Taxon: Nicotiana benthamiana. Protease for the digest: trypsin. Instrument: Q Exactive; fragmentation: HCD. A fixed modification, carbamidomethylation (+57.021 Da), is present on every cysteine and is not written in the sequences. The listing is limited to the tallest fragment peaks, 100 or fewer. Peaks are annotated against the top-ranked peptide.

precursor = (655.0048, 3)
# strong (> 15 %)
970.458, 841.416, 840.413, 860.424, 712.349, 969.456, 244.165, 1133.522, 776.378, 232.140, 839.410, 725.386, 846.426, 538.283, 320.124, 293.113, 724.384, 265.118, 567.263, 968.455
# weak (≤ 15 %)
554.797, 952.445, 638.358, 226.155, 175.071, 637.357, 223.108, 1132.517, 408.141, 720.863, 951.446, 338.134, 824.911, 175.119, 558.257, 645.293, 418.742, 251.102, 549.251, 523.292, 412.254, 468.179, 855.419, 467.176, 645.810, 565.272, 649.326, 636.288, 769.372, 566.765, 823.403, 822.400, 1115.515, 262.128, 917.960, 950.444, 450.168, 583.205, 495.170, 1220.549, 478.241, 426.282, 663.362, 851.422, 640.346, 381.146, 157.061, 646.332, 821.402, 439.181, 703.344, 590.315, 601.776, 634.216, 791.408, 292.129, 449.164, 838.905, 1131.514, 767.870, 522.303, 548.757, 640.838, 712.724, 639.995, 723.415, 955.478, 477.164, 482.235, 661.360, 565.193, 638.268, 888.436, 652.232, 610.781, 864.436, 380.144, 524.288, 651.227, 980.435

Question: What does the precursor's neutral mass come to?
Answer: Subtract 1.00728 from the m/z and multiply the result by 3: 1961.993 Da.

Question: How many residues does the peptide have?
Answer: Residue count: 18.

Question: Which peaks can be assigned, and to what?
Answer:
- 244.17: y2 +PK
- 412.25: y4 +PA
- 855.42: y8
- 769.37: y14(2+)
- 426.28: b4
- 723.42: b7 +PAE
- 554.80: b10(2+) +RND
- 590.32: b11(2+) +A
- 712.35: b13(2+) +ED
- 776.38: b14(2+) +Q
- 824.91: b15(2+) +P
- 860.42: b16(2+) +A
- 226.16: y2-H2O
- 523.29: y5-NH3
- 952.45: y9-H2O
- 838.91: y15-NH3(2+)
- 888.44: y16-NH3(2+)
- 703.34: b13-H2O(2+)
- 767.87: b14-NH3(2+)
- 851.42: b16-H2O(2+)
- 649.33: precursor-NH3(3+)

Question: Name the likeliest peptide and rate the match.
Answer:
1. GLVRPAERNDAEDQPAPK - 99%